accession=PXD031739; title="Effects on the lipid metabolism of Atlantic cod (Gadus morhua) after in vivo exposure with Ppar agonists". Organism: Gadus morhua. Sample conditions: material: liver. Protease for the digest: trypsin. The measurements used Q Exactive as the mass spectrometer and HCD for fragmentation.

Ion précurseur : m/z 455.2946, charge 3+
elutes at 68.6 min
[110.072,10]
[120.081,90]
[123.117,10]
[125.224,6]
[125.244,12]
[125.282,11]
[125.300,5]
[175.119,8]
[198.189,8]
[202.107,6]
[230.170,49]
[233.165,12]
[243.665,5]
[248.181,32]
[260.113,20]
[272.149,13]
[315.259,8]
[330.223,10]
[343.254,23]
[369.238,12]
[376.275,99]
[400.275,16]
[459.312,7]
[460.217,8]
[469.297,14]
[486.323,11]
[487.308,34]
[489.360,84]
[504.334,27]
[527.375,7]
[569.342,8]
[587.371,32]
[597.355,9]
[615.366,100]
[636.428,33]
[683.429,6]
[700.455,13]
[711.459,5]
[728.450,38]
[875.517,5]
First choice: (tmt)-LGSQLFIK(tmt)
ID confidence: highly likely
Other contenders: (tmt)-LGSQIFIK(tmt) [less likely]
These differ only by I and L, which have the same mass.
Formula: C59[13C]8H112N12[15N]2O15 | Calculated monoisotopic mass: 1362.8641 Da | Measured neutral mass: 1362.862 Da | Order not fixed by the main ion series: none
Fragment ions for the leading candidate: 120.08 F immonium, 230.17 cleaved tag, 315.26 a1, 343.25 b1, 376.28 y1, 400.28 b2, 459.31 a3, 469.30 b3-H2O, 487.31 b3, 489.36 y2, 587.37 a4, 597.36 b4-H2O, 615.37 b4, 636.43 y3, 700.46 a5, 728.45 b5, 875.52 b6